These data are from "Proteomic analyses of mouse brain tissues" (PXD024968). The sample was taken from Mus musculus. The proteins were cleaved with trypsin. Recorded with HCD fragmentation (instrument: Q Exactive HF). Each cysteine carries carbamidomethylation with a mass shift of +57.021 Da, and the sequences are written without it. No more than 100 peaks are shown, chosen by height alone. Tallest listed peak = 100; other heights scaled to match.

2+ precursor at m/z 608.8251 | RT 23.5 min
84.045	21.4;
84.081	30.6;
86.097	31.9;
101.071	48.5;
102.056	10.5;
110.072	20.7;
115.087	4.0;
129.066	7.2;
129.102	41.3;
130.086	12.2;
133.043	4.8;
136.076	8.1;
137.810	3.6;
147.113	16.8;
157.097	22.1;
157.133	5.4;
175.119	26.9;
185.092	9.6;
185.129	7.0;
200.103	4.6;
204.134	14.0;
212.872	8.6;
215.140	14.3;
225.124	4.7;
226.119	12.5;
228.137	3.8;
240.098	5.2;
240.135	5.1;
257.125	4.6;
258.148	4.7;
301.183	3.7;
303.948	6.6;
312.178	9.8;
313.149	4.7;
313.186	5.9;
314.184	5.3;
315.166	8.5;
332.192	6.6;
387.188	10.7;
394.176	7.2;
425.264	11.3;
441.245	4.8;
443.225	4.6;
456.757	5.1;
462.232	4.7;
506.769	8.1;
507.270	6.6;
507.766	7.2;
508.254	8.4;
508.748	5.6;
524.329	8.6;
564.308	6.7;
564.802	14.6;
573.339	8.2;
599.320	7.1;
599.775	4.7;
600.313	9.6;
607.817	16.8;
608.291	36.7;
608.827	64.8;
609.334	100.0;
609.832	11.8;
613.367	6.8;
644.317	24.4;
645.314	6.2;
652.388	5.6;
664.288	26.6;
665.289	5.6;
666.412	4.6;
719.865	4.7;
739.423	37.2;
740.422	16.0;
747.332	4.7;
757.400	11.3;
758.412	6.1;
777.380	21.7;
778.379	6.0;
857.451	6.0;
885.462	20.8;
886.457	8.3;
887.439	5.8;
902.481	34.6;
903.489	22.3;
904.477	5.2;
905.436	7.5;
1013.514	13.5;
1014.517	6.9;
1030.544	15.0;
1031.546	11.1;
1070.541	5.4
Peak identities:
- y1 +K, 147.113
- y2 +G, 204.134
- y3 +Q, 332.192
- y5 +QL, 573.339
- b5, 644.317
- b7 +QL, 885.462
- b8 +Q, 1013.514
- b9 +G, 1070.541
- y1-H2O, 129.102
- y1-NH3, 130.086
- y3-H2O, 314.184
- y3-NH3, 315.166
- parent-NH3(2+), 600.313
- parent(2+), 608.827
- immonium E-H2O, 84.045
- immonium K-NH3, 84.081
- immonium L/I, 86.097
- immonium Q, 101.071
- immonium E, 102.056
- b7 M+1, 886.457
- b8 M+1, 1014.517
Match: MVQERQLQGK (likely); else MVQERLQQGK (unlikely)
The order of two neighbouring residues is in doubt.
Precursor neutral mass: 1215.636 Da